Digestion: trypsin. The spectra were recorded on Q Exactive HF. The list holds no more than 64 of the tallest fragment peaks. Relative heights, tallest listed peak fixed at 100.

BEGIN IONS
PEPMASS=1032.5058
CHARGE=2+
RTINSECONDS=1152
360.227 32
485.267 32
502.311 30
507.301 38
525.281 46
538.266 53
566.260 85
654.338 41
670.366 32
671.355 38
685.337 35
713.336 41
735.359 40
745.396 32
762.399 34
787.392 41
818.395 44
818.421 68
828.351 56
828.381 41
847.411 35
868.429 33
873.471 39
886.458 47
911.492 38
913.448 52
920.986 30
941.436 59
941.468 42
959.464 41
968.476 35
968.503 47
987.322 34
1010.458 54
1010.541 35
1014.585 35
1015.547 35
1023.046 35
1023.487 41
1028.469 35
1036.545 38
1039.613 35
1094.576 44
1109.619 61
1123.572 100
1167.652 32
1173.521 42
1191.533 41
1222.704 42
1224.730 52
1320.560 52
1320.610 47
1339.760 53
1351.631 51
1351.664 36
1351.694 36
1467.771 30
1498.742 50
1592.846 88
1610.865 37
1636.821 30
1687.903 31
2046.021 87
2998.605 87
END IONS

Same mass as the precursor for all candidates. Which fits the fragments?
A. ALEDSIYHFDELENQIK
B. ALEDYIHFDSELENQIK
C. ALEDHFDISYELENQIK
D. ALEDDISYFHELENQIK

C - ALEDHFDISYELENQIK. Ion types: b and y; matched: 5 for A, 6 for B, 14 for C and 6 for D.

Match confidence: 0.99
Assigned peaks: 873.471 -> y7, 1036.545 -> y8, 1123.572 -> y9, 1351.664 -> y11, 1498.742 -> y12, 818.395 -> y13^2+, 566.260 -> b5, 713.336 -> b6, 828.351 -> b7, 941.436 -> b8, 1028.469 -> b9, 1191.533 -> b10, 1320.560 -> b11, 959.464 -> b16^2+, 485.267 -> y4-NH3, 1010.458 -> b9-H2O, 1173.521 -> b10-H2O, 538.266 -> a5, 913.448 -> a8, 1023.487 -> precursor-H2O^2+